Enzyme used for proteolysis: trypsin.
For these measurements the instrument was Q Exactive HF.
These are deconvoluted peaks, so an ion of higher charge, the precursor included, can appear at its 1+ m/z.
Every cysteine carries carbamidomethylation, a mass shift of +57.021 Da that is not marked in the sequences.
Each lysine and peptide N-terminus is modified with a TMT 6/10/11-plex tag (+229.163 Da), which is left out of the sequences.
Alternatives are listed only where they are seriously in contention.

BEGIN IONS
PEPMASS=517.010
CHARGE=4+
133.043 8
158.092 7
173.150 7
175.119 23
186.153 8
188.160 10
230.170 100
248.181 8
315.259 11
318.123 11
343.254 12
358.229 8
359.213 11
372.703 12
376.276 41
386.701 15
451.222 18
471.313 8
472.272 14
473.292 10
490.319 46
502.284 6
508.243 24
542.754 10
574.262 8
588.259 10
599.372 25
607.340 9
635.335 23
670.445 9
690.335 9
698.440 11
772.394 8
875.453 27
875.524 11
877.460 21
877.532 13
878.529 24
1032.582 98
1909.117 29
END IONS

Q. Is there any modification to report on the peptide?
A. No.

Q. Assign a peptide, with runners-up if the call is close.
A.
  QNYHENCEASINK | 99%

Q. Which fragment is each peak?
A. [(133.043, "imm C(cam)"), (230.170, "cleaved tag"), (358.229, "b1"), (376.276, "y1"), (386.701, "b4^2+"), (451.222, "b5^2+"), (472.272, "b2"), (473.292, "y2-NH3"), (490.319, "y2"), (508.243, "b6^2+"), (588.259, "b7^2+"), (607.340, "a3"), (635.335, "b3"), (772.394, "b4")]

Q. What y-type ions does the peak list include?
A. y1 and y2.

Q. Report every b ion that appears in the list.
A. b1, b2, b3, b4, b5, b6 and b7.

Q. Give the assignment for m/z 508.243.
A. The ion observed at m/z 508.243 is b6^2+. It represents the first 6 residues (QNYHEN), charge 2+.

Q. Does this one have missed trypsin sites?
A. No.